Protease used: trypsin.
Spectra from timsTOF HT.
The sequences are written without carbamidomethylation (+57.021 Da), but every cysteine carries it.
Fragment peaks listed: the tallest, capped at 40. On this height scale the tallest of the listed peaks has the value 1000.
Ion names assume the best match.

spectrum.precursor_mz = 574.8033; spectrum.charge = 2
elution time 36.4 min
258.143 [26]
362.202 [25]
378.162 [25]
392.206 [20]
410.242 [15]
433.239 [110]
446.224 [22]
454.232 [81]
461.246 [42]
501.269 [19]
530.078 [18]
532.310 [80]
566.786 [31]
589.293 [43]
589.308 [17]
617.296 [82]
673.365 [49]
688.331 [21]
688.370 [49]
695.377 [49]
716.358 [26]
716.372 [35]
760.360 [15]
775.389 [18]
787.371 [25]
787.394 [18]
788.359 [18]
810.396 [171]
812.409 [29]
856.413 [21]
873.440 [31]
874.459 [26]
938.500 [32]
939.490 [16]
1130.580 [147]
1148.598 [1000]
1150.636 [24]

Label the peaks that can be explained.
parent+ = 1148.598, y7+ = 810.396, y4+ = 433.239, b5+ = 617.296, b4+ = 454.232, y5+ = 532.310, y6+ = 695.377, a6+ = 688.370, a5+ = 589.293, y8-NH3++ = 461.246, y8+ = 938.500, b6+ = 716.358, y2-NH3+ = 258.143, y3+ = 362.202, int DYV = 378.162, b8-H2O+ = 856.413, b7+ = 787.394

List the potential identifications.
- [Gln->pyro-Glu]-QVKDYVASQK 0.99